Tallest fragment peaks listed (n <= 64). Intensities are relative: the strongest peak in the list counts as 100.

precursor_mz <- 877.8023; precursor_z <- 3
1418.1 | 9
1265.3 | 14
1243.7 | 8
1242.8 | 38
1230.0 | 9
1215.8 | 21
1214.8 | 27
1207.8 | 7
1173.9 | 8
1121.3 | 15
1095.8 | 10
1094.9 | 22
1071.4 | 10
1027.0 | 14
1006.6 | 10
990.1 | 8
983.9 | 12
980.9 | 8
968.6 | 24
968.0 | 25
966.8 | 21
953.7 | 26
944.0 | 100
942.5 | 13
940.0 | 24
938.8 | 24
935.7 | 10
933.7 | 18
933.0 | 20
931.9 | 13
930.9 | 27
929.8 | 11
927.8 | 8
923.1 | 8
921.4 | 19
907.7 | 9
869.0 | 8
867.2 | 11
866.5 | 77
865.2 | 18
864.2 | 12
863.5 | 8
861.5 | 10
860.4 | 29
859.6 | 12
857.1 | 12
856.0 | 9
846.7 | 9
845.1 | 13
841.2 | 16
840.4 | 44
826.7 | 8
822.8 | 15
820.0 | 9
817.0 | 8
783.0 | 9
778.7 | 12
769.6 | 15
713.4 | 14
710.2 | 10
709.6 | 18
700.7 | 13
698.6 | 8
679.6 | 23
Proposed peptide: AVGGGGLDAAALGGM(+15.99)PLLQSTVYEVLR (0.90)
Modifications: oxidation on M15; Chemical formula: C115H191N31O37S; Calculated mass: 2630.3738 Da; Share of listed intensity explained: 29%; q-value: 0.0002; Protein: etheroleic acid synthase (CYP74K3, D8S631); Order taken from the database: A1-A9, A11-L12, G13-M15, P16-L17, S20-T21, Y23-R27
Ion assignments: y5 = 679.6; b9 = 698.6; y12++ = 709.6; b17++ = 713.4; b10 = 769.6; y6 = 778.7; y15++ = 840.4; b21++ = 927.8; b12-H2O = 935.7; b12 = 953.7; y8 = 966.8; y18++ = 968.0; y9 = 1094.9; y9 iso1 = 1095.8; y10 = 1207.8; b15 = 1214.8; b15 iso1 = 1215.8; y12 = 1418.1

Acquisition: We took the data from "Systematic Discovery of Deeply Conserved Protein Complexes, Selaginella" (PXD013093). The sample originates from Selaginella moellendorffii. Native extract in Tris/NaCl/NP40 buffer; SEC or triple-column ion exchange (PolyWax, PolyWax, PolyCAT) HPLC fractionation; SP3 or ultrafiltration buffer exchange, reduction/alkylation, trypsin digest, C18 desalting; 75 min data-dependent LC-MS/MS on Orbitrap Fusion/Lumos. Experimental condition: run type: fraction series; material: green tissue; extract: native protein extract, size exclusion chromatography; fraction: SEC fraction 04. The proteins were cleaved with trypsin. What were the spectra measured on? Orbitrap Fusion Lumos. The fragment scans are low resolution (about ±0.5 m/z).